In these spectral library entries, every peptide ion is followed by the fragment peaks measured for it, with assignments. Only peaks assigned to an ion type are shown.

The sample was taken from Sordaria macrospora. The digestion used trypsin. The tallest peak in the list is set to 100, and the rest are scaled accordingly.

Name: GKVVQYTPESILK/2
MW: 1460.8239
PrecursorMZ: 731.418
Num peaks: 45
129.10 61 y1-H2O
130.09 9 y1-NH3
147.11 24 y1
169.10 9 b2-NH3
171.15 8 int VV-CO
186.12 88 b2
199.14 5 int VV
227.10 7 int PE
242.19 3 y2-H2O
257.20 8 a3
260.20 23 y2
267.18 51 b3-H2O
268.17 8 b3-NH3
285.19 67 b3
296.12 7 int PES-H2O
314.13 8 int PES
327.20 7 int VVQ
327.24 3 int KVV
356.27 18 a4
366.25 3 b4-H2O
373.28 4 y3
384.26 33 b4
427.22 3 int PESI
460.31 22 y4
494.30 2 b5-H2O
495.29 4 b5-NH3
512.32 10 b5
540.30 6 int PESIL
675.38 12 b6
686.41 77 y6
758.41 5 b7-H2O
776.43 15 b7
787.46 47 y7
932.50 6 y8-H2O
950.52 81 y8
1002.53 4 b9
1060.57 15 y9-H2O
1061.55 42 y9-NH3
1071.54 10 b10-H2O
1078.58 73 y9
1089.55 19 b10
1177.65 100 y10
1184.63 6 b11-H2O
1202.65 21 b11
1276.71 30 y11
ID confidence: 99%

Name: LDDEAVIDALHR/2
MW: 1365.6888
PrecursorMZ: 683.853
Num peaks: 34
110.07 1 H immonium
173.09 2 int EA-CO
175.12 14 y1
201.09 5 int EA
201.12 7 a2
229.12 13 b2
231.06 5 int DD
245.08 14 int DE
298.10 1 int DEA-H2O
300.15 3 int EAV
312.18 9 y2
316.11 18 int DEA
344.15 18 b3
360.10 10 int DDE
399.22 1 int AVID
415.18 5 int DEAV
425.26 6 y3
431.14 17 int DDEA
445.19 4 a4
455.18 2 b4-H2O
473.18 6 b4
496.30 35 y4
516.23 2 a5
526.21 2 b5-H2O
544.23 13 b5
611.32 42 y5
643.29 6 b6
724.41 100 y6
756.37 1 b7
806.45 2 y7-NH3
823.48 68 y7
894.52 45 y8
1023.56 11 y9
1138.58 19 y10
ID confidence: 99%

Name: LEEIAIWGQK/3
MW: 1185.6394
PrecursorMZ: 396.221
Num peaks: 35
84.04 3 E-H2O immonium
84.08 6 K-NH3 immonium
86.10 100 L/I immonium
101.07 8 Q immonium
129.10 10 y1-H2O
130.09 4 y1-NH3
147.11 13 y1
157.13 6 int IA-CO
159.09 40 W immonium
185.13 9 int IA
186.09 4 int GQ
215.14 10 a2
231.10 3 int EE-CO
243.13 22 b2
251.13 14 y4-NH3^2
257.16 3 y2-H2O
258.15 8 y2-NH3
259.09 9 int EE
275.17 4 y2
296.16 2 int EIA-H2O
300.17 3 int IW
314.17 9 int EIA
315.17 2 y3-NH3
332.19 38 y3
354.17 9 b3-H2O
372.17 39 b3
427.25 4 int EIAI
443.21 23 int EEIA
457.26 4 a4
485.26 8 b4
501.24 5 y4-NH3
518.27 61 y4
528.30 8 a5
556.30 7 b5
631.36 7 y5
ID confidence: 99%